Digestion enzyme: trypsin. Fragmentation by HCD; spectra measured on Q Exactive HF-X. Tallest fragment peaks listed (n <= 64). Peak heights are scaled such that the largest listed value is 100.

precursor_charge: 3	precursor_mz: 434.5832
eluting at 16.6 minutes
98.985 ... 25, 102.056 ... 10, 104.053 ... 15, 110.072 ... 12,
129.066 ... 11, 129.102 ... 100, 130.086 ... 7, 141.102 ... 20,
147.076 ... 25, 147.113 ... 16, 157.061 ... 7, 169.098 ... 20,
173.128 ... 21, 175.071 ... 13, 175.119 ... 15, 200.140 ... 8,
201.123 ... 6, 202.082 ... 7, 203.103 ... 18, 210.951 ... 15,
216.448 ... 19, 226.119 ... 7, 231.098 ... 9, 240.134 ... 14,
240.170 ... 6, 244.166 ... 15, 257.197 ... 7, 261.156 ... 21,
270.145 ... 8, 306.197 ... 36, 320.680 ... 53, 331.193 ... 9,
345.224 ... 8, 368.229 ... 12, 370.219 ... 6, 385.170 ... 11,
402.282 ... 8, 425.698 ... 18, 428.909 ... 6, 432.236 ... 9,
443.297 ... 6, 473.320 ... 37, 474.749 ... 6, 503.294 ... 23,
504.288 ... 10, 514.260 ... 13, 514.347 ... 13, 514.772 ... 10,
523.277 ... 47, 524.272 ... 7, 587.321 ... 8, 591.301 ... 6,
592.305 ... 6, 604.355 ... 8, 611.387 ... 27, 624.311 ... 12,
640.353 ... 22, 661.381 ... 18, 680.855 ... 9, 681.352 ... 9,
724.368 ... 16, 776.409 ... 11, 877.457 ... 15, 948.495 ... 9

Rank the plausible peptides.
* KKPATDGMAVRK (firm)

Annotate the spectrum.
129.102 b2^2, 523.277 y10^2, 473.320 y4, 661.381 y6, 147.113 y1, 104.053 immonium M, 877.457 y8, 385.170 PATD internal, 776.409 y7, 681.352 b7-NH3, 948.495 y9, 331.193 y6^2, 270.145 PAT internal, 402.282 y3, 587.321 y11^2, 604.355 y5, 257.197 b2, 130.086 y1-NH3, 474.749 y9^2, 428.909 p-NH3^3, 240.170 b2-NH3

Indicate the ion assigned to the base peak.
Peak at m/z 129.102, assigned b2^2: the first 2 residues (KK), charge 2+.

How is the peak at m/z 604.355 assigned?
The identity of the m/z 604.355 peak is y5: the last 5 residues (MAVRK), charge 1+.